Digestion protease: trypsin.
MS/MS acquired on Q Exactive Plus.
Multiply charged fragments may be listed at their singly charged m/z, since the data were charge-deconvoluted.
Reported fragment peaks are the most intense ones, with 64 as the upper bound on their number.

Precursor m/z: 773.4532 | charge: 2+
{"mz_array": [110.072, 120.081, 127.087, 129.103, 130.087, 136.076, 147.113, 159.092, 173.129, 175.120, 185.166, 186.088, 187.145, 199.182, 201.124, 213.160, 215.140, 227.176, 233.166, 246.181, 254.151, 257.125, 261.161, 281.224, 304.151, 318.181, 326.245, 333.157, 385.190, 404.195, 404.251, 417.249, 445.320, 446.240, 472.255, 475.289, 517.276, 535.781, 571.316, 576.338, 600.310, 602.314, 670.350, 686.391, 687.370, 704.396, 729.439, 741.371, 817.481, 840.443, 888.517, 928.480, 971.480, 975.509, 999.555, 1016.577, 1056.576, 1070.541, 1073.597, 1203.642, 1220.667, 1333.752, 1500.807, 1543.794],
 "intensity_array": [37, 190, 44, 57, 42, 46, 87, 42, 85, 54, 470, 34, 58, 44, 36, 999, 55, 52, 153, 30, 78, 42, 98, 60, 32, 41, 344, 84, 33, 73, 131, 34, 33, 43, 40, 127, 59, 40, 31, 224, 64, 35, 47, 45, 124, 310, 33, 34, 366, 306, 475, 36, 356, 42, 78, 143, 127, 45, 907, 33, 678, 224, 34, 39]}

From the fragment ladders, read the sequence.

In neutral form, the 2+ precursor at m/z 773.4532 has a mass of 1544.892 Da.

y ions read from the C-terminal end; the starting point is water plus a proton (19.018):
y1 147.113: +128.095 = K
y2 246.181: +99.068 = V
y4 404.251: +158.070 = a gap, perhaps A + S, or G + T
y5 475.289: +71.038 = A
y6 576.338: +101.049 = T
y7 704.396: +128.058 = Q
y8 817.481: +113.085 = L/I
y9 888.517: +71.036 = A
y10 1016.577: +128.060 = Q
y11 1073.597: +57.020 = G
y12 1220.667: +147.070 = F
y13 1333.752: +113.085 = L/I
Step from the last y ion to MH+: 212.15 = a gap, perhaps L/I + V

Series: b; read from: N-terminus; start: a proton (1.007):
b2 213.160: +212.153 = a gap, perhaps L/I + V
b3 326.245: +113.085 = L/I
b ion 729.439: +403.194 = a stretch that the mass alone does not identify

That gives [212.153 Da]LFGQALQTA[158.070 Da]VK; these steps do not settle the rest. Read L as L or I.

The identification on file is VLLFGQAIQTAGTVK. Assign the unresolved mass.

212.153: VL, 212.152 by calculation
158.070: GT, 158.069 by calculation
Whole peptide: calculated 1544.893 Da, measured 1544.892.

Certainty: high, 99%
What each peak is: 147.11 = y1, 246.18 = y2, 404.25 = y4, 475.29 = y5, 576.34 = y6, 704.40 = y7, 817.48 = y8, 888.52 = y9, 1016.58 = y10, 1073.60 = y11, 1220.67 = y12, 1333.75 = y13, 213.16 = b2, 326.25 = b3, 729.44 = b7, 129.10 = y1-H2O, 130.09 = y1-NH3, 686.39 = y7-H2O, 687.37 = y7-NH3, 999.56 = y10-NH3, 1056.58 = y11-NH3, 1203.64 = y12-NH3, 185.17 = a2, 173.13 = internal TV-CO, 186.09 = internal GQ, 199.18 = internal LL-CO, 201.12 = internal TV, 227.18 = internal LL, 233.17 = internal LF-CO, 257.13 = internal GQA, 261.16 = internal LF, 318.18 = internal LFG, 333.16 = internal FGQ, 404.20 = internal FGQA, 446.24 = internal LFGQ, 120.08 = immonium F